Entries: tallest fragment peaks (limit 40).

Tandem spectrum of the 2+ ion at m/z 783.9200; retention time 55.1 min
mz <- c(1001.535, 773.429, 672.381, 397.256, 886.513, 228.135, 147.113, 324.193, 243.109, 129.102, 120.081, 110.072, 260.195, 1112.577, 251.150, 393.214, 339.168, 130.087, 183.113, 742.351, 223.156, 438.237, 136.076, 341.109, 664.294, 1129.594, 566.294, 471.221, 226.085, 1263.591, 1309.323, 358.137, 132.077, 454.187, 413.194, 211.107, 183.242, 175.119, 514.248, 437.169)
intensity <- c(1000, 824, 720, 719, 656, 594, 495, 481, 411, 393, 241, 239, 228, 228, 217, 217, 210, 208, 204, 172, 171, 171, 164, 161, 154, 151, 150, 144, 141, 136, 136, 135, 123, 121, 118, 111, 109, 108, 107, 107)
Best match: (-17.03)-QVLNQDLTFQHIK (0.99)
Formula: C71H111N19O21; Precursor mass error: +3.4 ppm; Share of listed intensity explained: 82%; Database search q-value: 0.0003; Protein's organism: Homo sapiens; Stretches of unproven order: Q1-V2, F9-Q10
Identified fragments: 147.113 is y(1); 260.195 is y(2); 397.256 is y(3); 672.381 is y(5); 773.429 is y(6); 886.513 is y(7); 1001.535 is y(8); 1129.594 is y(9); 211.107 is b(2); 324.193 is b(3); 438.237 is b(4); 566.294 is b(5); 129.102 is y(1)-H2O; 130.087 is y(1)-NH3; 1112.577 is y(9)-NH3; 664.294 is b(6)-NH3; 183.113 is a(2); 223.156 is internal HI-CO; 228.135 is internal LN; 243.109 is internal NQ; 251.150 is internal HI; 358.137 is internal NQD; 413.194 is internal FQH; 471.221 is internal LNQD; 110.072 is H immonium; 120.081 is F immonium

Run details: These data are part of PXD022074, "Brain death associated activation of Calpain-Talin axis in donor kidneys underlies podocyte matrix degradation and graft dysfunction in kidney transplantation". The sample was obtained from Homo sapiens. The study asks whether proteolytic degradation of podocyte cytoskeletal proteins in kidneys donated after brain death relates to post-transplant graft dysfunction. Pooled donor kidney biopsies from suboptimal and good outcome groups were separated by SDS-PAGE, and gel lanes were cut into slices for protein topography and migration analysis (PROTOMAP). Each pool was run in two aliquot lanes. Sample details: run type: fraction series; material: kidney cortex biopsy, pooled; fraction: gel slice 19. The peptides come from proteins digested with trypsin. Acquired on Q Exactive HF.